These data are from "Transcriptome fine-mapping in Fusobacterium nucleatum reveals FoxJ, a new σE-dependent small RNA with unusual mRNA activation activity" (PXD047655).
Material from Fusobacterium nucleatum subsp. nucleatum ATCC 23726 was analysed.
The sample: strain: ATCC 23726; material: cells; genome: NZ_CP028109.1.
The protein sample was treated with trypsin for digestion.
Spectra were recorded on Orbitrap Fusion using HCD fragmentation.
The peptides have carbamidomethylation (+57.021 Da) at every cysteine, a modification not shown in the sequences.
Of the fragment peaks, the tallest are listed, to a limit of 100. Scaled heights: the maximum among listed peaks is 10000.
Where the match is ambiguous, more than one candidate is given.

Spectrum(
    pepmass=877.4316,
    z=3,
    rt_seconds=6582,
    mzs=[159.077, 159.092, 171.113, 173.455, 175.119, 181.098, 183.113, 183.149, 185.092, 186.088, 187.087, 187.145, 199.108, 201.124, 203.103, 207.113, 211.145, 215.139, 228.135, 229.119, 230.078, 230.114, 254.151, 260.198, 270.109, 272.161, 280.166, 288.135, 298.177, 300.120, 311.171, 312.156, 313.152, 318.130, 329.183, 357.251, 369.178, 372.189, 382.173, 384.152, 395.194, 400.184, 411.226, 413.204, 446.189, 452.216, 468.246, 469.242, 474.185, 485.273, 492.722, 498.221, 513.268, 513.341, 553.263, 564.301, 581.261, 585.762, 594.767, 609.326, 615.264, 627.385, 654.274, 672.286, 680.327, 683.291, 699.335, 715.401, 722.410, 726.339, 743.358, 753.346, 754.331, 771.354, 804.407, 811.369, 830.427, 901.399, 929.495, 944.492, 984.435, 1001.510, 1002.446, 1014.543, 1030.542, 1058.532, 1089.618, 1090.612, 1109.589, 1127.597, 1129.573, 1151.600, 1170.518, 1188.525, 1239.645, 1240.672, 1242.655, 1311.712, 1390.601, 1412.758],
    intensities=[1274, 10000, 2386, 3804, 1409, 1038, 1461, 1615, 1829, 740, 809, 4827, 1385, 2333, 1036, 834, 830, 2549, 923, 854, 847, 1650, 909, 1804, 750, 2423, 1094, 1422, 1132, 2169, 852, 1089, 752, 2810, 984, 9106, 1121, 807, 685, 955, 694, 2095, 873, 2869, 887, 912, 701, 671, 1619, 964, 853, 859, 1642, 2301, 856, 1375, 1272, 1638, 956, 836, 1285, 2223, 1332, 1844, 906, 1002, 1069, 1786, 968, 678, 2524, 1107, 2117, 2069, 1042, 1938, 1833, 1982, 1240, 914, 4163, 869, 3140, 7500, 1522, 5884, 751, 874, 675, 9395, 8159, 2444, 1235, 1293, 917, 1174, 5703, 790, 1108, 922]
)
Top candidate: WSHNSAAFTWMALPTVDSN[Deamidated]GVPLK - 0.70
Measured neutral mass: 2629.273 Da
Assigned peaks:
- y2, 260.198
- y3, 357.251
- y5, 513.341
- y7, 715.401
- y8, 830.427
- y9, 929.495
- y10, 1030.542
- y11, 1127.597
- y11^2, 564.301
- y12, 1240.672
- y13, 1311.712
- b6, 683.291
- b7, 754.331
- b8, 901.399
- b9, 1002.446
- b10, 1188.525
- b10^2, 594.767
- b12, 1390.601
- y11-H2O, 1109.589
- y19-NH3^2, 1001.510
- b9-H2O, 984.435
- b9-H2O^2, 492.722
- b10-H2O, 1170.518
- b10-H2O^2, 585.762
- a7, 726.339
- int SAA, 230.114
- int GVP, 254.151
- int PTV-H2O, 280.166
- int PTV, 298.177
- int N[Deamidated]GVP, 369.178
- int PTVD, 413.204
- int PTVDSN[Deamidated], 615.264
- W immonium, 159.092